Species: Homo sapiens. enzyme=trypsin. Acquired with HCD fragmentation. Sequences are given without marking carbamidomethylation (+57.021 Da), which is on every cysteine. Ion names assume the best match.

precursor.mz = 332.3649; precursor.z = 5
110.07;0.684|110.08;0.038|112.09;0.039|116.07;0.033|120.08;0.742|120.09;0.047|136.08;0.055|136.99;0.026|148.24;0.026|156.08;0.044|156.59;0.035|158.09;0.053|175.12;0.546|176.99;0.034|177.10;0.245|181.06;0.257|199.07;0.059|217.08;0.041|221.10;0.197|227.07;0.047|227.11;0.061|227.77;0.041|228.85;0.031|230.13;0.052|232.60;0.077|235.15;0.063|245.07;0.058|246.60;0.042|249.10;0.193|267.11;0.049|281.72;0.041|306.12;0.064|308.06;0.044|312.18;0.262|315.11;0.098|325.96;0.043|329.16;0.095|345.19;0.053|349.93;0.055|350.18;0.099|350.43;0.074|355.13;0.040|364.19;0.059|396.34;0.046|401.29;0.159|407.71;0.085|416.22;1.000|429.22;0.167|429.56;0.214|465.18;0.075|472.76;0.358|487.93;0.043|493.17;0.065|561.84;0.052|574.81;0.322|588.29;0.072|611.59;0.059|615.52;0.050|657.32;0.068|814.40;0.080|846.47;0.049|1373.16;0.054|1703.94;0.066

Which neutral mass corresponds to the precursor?
It comes to 1656.788 Da, via (m/z − 1.00728) × 5.

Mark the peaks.
416.22: y(6)++
120.08: F immonium
110.07: H immonium
175.12: y(1)
472.76: y(7)++
574.81: y(9)++
312.18: y(2)
429.56: y(10)+++ 13C
249.10: internal EH-H2O
429.22: y(10)+++
407.71: y(6)-NH3++
814.40: y(6)-NH3
588.29: y(4)
493.17: b(4)-NH3
364.19: y(5)-NH3++
158.09: y(1)-NH3
230.13: y(3)++
267.11: internal EH
227.07: b(2)-NH3
246.60: b(4)-H2O++
355.13: b(3)-H2O
112.09: R-NH3 immonium
156.59: y(2)++

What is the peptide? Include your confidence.
QDEHGFISREFHR
Conf.: very high, 99%